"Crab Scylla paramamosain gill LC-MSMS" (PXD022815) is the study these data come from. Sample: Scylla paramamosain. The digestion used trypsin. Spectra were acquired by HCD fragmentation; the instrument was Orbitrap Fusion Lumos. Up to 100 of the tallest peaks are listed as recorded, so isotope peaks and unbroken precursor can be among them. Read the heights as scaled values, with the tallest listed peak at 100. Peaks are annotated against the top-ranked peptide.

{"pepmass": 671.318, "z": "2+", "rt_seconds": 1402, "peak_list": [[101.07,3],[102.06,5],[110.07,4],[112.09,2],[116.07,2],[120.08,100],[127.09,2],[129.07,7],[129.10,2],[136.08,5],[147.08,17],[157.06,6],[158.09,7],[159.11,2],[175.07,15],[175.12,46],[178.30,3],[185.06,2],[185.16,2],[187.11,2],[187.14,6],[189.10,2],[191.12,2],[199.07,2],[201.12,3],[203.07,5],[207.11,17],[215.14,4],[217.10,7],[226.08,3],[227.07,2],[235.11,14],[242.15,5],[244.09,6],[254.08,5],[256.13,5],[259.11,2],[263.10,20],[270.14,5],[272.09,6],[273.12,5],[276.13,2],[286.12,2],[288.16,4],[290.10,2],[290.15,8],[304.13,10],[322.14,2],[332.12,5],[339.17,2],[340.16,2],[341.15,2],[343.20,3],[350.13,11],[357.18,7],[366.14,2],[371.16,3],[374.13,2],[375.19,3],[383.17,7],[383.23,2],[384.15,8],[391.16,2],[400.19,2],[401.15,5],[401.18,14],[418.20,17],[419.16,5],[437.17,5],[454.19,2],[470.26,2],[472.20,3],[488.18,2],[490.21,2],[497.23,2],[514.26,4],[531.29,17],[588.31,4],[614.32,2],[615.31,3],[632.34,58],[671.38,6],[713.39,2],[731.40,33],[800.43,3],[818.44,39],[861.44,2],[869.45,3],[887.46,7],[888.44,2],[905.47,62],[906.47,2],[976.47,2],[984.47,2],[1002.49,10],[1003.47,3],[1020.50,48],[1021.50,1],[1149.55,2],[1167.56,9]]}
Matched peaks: 101.07 (imm. Q), 112.09 (imm. R-NH3), 120.08 (imm. F), 147.08 (a2), 157.06 (b2-H2O), 158.09 (y1-NH3), 159.11 (internal-SV-CO), 175.07 (b2), 175.12 (y1), 185.06 (internal-DS-H2O), 187.11 (internal-SV), 187.14 (internal-TI-CO), 201.12 (internal-VT), 203.07 (internal-DS), 207.11 (internal-SF-CO), 215.14 (internal-TI), 217.10 (internal-SF-H2O), 235.11 (internal-SF), 242.15 (internal-IQ), 244.09 (internal-QD), 263.10 (internal-FD), 270.14 (internal-SVT-H2O), 272.09 (internal-DSS-H2O), 273.12 (y2-NH3), 288.16 (internal-SVT), 290.10 (internal-DSS), 290.15 (y2), 304.13 (b3-H2O), 322.14 (b3), 332.12 (internal-SFD-H2O), 343.20 (internal-TIQ), 350.13 (internal-SFD), 357.18 (internal-IQD), 375.19 (internal-SSVT), 400.19 (y3-H2O), 401.18 (y3-NH3), 418.20 (y3), 419.16 (b4-H2O), 437.17 (b4), 514.26 (y4-NH3), 531.29 (y4), 614.32 (y5-H2O), 615.31 (y5-NH3), 632.34 (y5), 713.39 (y6-H2O), 731.40 (y6), 800.43 (y7-H2O), 818.44 (y7), 887.46 (y8-H2O), 888.44 (y8-NH3), 905.47 (y8), 906.47 (y8 iso1), 1002.49 (y9-H2O), 1003.47 (y9-NH3), 1020.50 (y9), 1021.50 (y9 iso1), 1149.55 (y10-H2O), 1167.56 (y10)
Proposed peptide: SSFDSSVTIQDR 0.99
Modified residues: none
Calculated monoisotopic mass: 1340.6208 Da
Intensity explained: 85%
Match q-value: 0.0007
Precursor neutral mass: 1340.621 Da